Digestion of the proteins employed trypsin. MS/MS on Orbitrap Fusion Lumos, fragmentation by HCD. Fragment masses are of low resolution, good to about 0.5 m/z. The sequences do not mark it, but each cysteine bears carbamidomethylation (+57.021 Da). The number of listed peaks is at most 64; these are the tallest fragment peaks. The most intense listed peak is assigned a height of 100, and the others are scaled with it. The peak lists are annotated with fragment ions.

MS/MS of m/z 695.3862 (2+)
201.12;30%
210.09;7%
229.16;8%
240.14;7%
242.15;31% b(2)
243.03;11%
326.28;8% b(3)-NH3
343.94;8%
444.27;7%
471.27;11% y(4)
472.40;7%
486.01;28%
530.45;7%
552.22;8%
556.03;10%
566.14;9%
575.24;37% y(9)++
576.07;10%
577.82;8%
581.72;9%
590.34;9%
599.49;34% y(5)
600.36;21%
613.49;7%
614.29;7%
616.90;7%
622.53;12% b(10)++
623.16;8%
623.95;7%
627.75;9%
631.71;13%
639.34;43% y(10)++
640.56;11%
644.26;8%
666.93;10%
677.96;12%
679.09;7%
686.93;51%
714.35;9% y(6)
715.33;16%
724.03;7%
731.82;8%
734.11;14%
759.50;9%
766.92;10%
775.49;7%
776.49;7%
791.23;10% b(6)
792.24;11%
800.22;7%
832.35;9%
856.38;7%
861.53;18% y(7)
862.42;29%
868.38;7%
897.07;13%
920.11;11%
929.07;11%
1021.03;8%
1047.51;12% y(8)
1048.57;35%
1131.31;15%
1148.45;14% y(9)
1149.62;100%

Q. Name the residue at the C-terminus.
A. Lysine, K.

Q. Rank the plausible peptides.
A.
1. IKTWFDQPARK [0.99]